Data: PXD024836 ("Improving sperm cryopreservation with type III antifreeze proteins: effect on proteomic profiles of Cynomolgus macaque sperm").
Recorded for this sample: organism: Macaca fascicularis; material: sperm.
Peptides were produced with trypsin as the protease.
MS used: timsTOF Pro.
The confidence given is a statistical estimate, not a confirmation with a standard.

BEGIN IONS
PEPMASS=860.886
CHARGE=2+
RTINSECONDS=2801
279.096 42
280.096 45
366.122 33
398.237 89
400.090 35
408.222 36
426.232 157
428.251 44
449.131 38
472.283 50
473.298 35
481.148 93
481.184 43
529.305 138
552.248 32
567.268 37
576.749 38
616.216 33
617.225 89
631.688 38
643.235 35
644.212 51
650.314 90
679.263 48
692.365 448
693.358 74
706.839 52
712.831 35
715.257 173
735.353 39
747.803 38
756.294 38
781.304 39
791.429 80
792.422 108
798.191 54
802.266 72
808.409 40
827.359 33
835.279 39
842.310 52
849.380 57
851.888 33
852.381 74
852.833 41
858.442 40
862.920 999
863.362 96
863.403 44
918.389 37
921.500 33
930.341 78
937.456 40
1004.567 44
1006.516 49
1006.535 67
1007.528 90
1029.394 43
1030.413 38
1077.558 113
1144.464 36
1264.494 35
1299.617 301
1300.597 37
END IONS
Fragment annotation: 472.28 is y4 | 529.31 is y5 | 692.37 is y6 | 791.43 is y7 | 1006.54 is y9 | 1077.56 is y10 | 279.10 is b2 | 366.12 is b3 | 481.15 is b4 | 644.21 is b5 | 715.26 is b6 | 930.34 is b8 | 1029.39 is b9 | 712.83 is y13-H2O²⁺ | 616.22 is a5 | 851.89 is prec-H2O²⁺ | 852.38 is prec-NH3²⁺
Suggested sequence: DYSDYASQVYGPLSR, confident
Mods: none
Molecular formula: C76H109N19O27
Monoisotopic mass: 1719.7740 Da
Measured neutral mass: 1719.757 Da
Stretches of unproven order: D1-Y2, S7-Q8, P12-R15